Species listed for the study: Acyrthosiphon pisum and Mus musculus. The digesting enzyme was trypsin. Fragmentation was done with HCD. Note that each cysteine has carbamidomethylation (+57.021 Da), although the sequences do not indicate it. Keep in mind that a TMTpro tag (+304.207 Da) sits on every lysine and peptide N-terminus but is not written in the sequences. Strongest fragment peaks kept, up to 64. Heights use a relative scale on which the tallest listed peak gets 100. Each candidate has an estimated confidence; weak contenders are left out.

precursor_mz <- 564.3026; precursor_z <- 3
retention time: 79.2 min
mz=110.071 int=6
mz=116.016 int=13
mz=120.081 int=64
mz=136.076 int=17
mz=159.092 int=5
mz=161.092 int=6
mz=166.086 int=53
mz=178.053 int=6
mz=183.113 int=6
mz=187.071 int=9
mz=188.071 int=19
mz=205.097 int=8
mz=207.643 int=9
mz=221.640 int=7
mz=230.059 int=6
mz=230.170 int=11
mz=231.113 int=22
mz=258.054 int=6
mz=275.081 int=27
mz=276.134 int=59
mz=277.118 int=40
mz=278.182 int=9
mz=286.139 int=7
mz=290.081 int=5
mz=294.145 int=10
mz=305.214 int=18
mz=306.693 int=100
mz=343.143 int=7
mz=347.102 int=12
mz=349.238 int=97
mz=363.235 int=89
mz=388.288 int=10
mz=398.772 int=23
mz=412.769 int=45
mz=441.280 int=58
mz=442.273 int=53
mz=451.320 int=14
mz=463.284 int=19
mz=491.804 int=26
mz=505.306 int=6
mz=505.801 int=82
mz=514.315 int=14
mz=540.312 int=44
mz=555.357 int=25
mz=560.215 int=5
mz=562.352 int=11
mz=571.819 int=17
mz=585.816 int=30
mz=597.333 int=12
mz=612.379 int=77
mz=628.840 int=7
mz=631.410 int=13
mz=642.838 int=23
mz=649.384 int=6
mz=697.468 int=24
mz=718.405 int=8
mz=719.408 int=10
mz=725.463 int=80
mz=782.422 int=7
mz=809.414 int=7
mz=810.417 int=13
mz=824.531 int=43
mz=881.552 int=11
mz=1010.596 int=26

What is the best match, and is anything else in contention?
HLGIVGECNIQF (99%)

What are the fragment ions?
110.071 immonium H, 120.081 immonium F, 166.086 y1, 187.071 internal GE, 221.640 b1^2, 275.081 internal CN, 276.134 y2-H2O, 277.118 y2-NH3, 278.182 b2^2, 286.139 internal VGE, 290.081 internal EC, 294.145 y2, 305.214 tag ion, 306.693 b3^2, 347.102 internal GEC, 363.235 b4^2, 412.769 b5^2, 441.280 b6^2, 442.273 b1, 505.801 b7^2, 555.357 b2, 585.816 b8^2, 612.379 b3, 642.838 b9^2, 697.468 a4, 725.463 b4, 824.531 b5, 881.552 b6, 1010.596 b7

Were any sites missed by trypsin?
No missed sites.